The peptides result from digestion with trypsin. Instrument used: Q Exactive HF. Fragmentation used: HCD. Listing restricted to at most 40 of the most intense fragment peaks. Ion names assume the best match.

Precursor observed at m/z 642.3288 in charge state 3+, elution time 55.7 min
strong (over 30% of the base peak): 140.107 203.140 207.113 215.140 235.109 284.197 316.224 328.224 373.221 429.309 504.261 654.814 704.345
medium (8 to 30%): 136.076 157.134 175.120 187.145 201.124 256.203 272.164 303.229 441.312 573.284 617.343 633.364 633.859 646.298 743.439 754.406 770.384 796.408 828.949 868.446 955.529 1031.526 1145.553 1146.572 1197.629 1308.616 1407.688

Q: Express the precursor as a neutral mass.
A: That works out to 1923.965 Da: (m/z − 1.00728) × 3.

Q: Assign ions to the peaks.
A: 175.12 (y(1)), 373.22 (y(3)), 504.26 (y(4)), 617.34 (y(5)), 754.41 (y(6)), 868.45 (y(7)), 1031.53 (y(8)), 1145.55 (y(9)), 573.28 (y(9)(2+)), 1407.69 (y(11)), 704.35 (y(11)(2+)), 796.41 (y(12)(2+)), 235.11 (b(2)), 654.81 (b(10)(2+)), 207.11 (a(2)), 256.20 (internal-VK(prop)-28), 284.20 (internal-VK(prop)), 136.08 (immonium Y)

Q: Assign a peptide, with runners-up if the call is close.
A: SFVK(prop)VYNYNHLMPTR, fairly high

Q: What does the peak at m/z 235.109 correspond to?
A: The ion observed at m/z 235.109 is b(2). It represents the first 2 residues (SF), charge 1+.